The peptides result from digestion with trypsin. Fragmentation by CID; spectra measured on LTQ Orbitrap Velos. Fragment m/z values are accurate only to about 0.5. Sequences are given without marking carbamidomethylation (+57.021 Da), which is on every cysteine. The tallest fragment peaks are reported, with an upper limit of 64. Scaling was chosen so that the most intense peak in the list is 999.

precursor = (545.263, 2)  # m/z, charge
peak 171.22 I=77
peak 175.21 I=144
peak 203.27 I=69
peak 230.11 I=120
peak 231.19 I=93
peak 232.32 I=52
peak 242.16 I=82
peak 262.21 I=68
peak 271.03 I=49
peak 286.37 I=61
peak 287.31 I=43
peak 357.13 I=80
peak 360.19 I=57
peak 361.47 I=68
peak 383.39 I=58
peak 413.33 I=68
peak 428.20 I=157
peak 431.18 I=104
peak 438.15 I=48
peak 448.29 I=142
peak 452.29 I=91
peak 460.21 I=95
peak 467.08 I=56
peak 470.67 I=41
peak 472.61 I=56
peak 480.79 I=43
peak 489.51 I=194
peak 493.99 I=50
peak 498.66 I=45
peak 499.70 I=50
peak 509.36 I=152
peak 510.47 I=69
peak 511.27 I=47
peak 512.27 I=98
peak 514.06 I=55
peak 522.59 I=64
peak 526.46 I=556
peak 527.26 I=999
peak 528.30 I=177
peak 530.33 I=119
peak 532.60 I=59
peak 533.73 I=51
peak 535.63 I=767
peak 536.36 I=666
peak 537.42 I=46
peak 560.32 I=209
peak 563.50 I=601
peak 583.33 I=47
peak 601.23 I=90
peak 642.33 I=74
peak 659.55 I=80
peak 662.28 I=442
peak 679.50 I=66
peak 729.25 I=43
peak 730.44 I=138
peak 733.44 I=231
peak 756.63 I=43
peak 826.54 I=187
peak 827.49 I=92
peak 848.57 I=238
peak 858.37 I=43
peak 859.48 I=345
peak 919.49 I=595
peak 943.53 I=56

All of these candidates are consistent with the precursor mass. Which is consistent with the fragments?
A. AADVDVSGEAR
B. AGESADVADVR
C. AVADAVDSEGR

C, AVADAVDSEGR. Matches (b and y ions) = 5 for A, 4 for B and 19 for C.

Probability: 99%
Labelled peaks:
b2	171.22
y1	175.21
b3	242.16
b4	357.13
b5	428.20
y4-NH3	431.18
y4	448.29
y9²⁺	460.21
b6-H2O	509.36
b6-H2O M+1	510.47
b6	527.26
b6 M+1	528.30
precursor-H2O²⁺	536.36
y5	563.50
b7	642.33
y6	662.28
b8	729.25
y7	733.44
y8	848.57
b9	858.37
y9	919.49